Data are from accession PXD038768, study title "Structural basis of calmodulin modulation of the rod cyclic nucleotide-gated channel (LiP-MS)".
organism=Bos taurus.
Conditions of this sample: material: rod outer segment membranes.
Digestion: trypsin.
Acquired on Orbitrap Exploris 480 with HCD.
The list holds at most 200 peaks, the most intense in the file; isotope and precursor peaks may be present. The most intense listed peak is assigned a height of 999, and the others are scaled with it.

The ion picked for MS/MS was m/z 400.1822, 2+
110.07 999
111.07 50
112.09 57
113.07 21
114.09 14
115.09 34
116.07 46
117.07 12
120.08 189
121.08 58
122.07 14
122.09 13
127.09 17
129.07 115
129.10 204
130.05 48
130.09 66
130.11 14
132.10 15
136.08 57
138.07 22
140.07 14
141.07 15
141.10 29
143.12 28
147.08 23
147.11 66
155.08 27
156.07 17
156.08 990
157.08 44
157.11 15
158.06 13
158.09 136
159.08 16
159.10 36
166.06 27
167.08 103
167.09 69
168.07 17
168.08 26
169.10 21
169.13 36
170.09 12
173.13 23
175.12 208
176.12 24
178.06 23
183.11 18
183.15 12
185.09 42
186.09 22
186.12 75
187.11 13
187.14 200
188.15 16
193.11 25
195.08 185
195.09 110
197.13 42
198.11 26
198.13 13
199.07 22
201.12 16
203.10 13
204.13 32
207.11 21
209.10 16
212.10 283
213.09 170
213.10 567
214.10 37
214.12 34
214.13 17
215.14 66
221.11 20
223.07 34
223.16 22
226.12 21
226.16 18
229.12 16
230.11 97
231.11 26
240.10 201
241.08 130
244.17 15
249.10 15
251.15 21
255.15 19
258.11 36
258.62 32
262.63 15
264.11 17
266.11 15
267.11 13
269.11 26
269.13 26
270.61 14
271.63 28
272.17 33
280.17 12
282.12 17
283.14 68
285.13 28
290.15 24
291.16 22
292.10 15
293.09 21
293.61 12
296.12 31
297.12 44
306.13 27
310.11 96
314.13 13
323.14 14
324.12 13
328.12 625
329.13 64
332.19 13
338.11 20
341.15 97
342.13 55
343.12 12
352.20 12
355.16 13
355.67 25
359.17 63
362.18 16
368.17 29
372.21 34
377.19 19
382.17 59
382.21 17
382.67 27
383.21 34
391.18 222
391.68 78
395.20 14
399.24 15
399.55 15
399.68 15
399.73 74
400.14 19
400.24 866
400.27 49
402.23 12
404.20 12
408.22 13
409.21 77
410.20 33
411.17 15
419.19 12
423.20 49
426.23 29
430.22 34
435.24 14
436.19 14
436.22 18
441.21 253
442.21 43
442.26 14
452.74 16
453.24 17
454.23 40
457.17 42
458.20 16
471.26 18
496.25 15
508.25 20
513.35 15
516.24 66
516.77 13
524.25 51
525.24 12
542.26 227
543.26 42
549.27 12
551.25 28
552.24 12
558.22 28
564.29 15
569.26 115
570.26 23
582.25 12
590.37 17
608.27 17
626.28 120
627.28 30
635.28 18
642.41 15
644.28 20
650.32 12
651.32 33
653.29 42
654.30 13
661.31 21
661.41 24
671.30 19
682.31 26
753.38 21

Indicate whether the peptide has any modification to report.
No modifications to list.

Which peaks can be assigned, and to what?
Imm-H: 110.07
Imm-H iso1: 111.07
y1-H2O: 138.07
y1: 156.08
y1 iso1: 157.08
internal TL-CO: 187.14
internal TL-CO iso1: 188.15
y2-H2O: 195.09
internal TL-H2O: 197.13
internal TL-H2O iso1: 198.13
internal LD-CO: 201.12
y4-H2O^2: 212.10
y2: 213.10
y2 iso1: 214.10
internal TL: 215.14
y4^2: 221.11
internal LD: 229.12
a2: 230.11
a2 iso1: 231.11
b2-H2O: 240.10
b2-NH3: 241.08
b2: 258.11
y5-H2O^2: 262.63
y5^2: 271.63
y3-H2O: 310.11
y3: 328.12
y3 iso1: 329.13
b3-H2O: 341.15
b3-NH3: 342.13
precursor-H2O^2: 391.18
precursor-H2O^2 iso1: 391.68
y4-H2O: 423.20
y4: 441.21
y4 iso1: 442.21
b4-H2O: 454.23
y5-H2O: 524.25
y5: 542.26
y5 iso1: 543.26
b5-H2O: 569.26
b5-H2O iso1: 570.26
b6-H2O: 626.28
b6-H2O iso1: 627.28
b6: 644.28
y6-H2O: 653.29
y6: 671.30

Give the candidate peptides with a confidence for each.
QETLDGH - very high

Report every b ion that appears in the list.
b2 and b6.

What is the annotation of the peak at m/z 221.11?
m/z 221.11 = y4^2; the last 4 residues (LDGH), charge 2+.

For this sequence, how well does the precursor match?
The calculated m/z equals 400.1827; accordingly, the error equals -1.2 ppm.

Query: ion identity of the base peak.
mz=110.07; ion=Imm-H; description=the immonium ion of histidine